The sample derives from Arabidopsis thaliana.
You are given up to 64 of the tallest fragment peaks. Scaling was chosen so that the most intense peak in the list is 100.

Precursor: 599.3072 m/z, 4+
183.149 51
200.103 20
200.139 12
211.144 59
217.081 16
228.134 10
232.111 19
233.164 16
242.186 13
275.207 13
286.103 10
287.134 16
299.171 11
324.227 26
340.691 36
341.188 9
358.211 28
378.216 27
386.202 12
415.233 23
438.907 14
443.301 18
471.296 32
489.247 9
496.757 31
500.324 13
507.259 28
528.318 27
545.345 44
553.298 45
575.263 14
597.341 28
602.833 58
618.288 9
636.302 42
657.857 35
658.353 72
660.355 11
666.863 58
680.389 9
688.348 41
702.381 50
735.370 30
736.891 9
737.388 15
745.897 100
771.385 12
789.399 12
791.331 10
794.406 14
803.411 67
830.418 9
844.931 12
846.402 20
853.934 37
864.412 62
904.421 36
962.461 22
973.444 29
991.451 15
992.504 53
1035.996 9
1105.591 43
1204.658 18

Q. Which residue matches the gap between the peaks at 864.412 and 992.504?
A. Subtraction gives 128.092, which matches the residue mass of lysine (K) (128.095).

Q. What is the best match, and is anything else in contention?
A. LPLFGC(cam)TDSAQVLKEVEECKK - near certain

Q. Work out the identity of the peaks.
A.
ion	m/z
y13(2+)	745.897
y11-17(2+)	658.353
y14(2+)	803.411
y7	864.412
b2	211.144
y10(2+)	602.833
y11(2+)	666.863
y8	992.504
a2	183.149
y12(2+)	702.381
y9(2+)	553.298
y9	1105.591
y5	636.302
b6	688.348
y15(2+)	853.934
b8	904.421
y11-18(2+)	657.857
b4	471.296
y8(2+)	496.757
y6	735.370
b9-18	973.444
internal-PLF	358.211
y4	507.259
b5	528.318
y3	378.216
b3	324.227
internal-PLFG	415.233
y17(2+)	962.461
internal-AQ	200.103
y7-18	846.402
internal-CK	232.111
y10	1204.658
a4	443.301
internal-SAQ	287.134
internal-TD	217.081
b9	991.451
y13-17(2+)	737.388
y14-18(2+)	794.406
internal-PLFGC(cam)	575.263
y2	275.207
internal-LK	242.186
a5	500.324
b7-18	771.385
internal-SAQV	386.202
y15-18(2+)	844.931
b7	789.399
internal-QV-28	200.139
internal-AQV	299.171
a6	660.355
internal-QV	228.134
y18(2+)	1035.996
y13-18(2+)	736.891
y4-18	489.247
b15(2+)	830.418
y5-18	618.288

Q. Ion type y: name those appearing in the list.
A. y2, y3, y4, y5, y6, y7, y8, y9, y10, y11, y12, y13, y14, y15, y17 and y18.